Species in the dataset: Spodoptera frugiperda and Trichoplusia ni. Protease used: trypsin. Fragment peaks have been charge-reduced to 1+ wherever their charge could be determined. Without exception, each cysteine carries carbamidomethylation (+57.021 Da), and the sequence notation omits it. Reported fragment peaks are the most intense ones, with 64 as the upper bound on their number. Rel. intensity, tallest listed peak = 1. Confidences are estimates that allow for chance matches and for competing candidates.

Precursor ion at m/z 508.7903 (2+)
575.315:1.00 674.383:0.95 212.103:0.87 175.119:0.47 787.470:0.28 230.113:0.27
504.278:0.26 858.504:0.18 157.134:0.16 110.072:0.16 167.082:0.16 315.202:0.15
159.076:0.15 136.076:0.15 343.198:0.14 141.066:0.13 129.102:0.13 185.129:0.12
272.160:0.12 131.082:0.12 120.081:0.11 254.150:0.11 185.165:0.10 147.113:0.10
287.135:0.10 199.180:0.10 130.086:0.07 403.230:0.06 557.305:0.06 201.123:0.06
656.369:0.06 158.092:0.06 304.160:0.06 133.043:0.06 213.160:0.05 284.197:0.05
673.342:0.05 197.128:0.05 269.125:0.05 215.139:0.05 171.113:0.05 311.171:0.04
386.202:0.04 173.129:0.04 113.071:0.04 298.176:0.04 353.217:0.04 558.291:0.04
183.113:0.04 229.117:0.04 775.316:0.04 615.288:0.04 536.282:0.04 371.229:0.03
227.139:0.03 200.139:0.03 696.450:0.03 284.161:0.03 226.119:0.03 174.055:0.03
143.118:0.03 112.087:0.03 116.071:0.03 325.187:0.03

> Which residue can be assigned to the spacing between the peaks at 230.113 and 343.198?
The residue matching the gap of 113.085 is leucine or isoleucine (L/I), residue mass 113.084.

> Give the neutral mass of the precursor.
With 1.00728 as the proton mass, (m/z − 1.00728) × 2 = 1015.566 Da.

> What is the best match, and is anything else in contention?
{"ASALVATVER": "confident"}

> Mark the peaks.
imm(R-NH3) 112.087, a2 131.082, b2-H2O 141.066, internal-VA-CO 143.118, internal-AL-CO 157.134, y1-NH3 158.092, b2 159.076, internal-VA 171.113, internal-TV-CO 173.129, y1 175.119, internal-TV-H2O 183.113, internal-AL 185.129, internal-LV-CO 185.165, internal-TV 201.123, b3-H2O 212.103, internal-LV 213.160, internal-VE 229.117, b3 230.113, internal-SAL-H2O 254.150, internal-SAL 272.160, internal-ALV 284.197, y2-NH3 287.135, y2 304.160, a4 315.202, b4-H2O 325.187, b4 343.198, internal-SALV 371.229, y3-NH3 386.202, y3 403.230, y4 504.278, y5-H2O 557.305, y5-NH3 558.291, y5 575.315, y6-H2O 656.369, y6 674.383, y7 787.470, y8 858.504

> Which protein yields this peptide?
Catenin alpha isoform X1 (LOC118280978, A0A9R0DZA4, Spodoptera frugiperda), residues 63 to 72 (shared; other genes: 2).

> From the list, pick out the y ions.
y1, y2, y3, y4, y5, y6, y7 and y8.